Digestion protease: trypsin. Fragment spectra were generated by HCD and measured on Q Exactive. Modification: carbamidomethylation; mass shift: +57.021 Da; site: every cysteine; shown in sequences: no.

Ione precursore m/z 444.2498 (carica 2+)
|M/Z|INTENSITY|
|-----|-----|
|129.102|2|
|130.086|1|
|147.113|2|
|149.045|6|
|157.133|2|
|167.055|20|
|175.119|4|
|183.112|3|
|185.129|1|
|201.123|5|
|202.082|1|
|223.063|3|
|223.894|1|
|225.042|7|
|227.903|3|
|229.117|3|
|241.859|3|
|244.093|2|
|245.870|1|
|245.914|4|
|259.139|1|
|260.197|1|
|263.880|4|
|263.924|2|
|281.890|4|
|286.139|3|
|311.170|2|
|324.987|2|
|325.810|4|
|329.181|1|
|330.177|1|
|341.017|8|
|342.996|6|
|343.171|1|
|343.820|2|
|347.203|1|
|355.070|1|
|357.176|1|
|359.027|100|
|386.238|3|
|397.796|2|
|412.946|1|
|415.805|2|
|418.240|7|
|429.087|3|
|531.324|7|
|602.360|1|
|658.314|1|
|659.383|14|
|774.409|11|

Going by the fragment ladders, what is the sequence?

With a charge of 2+, the precursor at m/z 444.2498 amounts to 886.485 Da as a neutral molecule.

Series: y; read from: C-terminus; start: water plus a proton (19.018):
y1 175.119: +156.101 = R
y3 347.203: +172.084 = maybe A + T; order not shown
y4 418.240: +71.037 = A
y5 531.324: +113.084 = L/I
y6 602.360: +71.036 = A
y7 659.383: +57.023 = G
y8 774.409: +115.026 = D
MH+ - last y ion: 113.08 = L/I

The b ladder begins at 1.007 (a proton) and is read from the N-terminus:
b2 229.117: +228.110 = maybe D + L/I, or E + V, or M + P; order not shown
b3 286.139: +57.022 = G
b4 357.176: +71.037 = A

These singly charged ions give only part of the sequence: LDGALA<172.084>R. Mass does not tell L from I, so L stands for either.

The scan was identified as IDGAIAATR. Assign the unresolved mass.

- AT: calculated 172.085, observed 172.084
Peptide mass: 886.487 Da (calculated).

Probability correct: 0.99
Fragment ions: 175.119 (y1), 201.123 (a2), 229.117 (b2), 244.093 (int(DGA)), 259.139 (y2-NH3), 286.139 (b3), 329.181 (a4), 330.177 (y3-NH3), 347.203 (y3), 357.176 (b4), 418.240 (y4), 531.324 (y5), 602.360 (y6), 659.383 (y7), 774.409 (y8)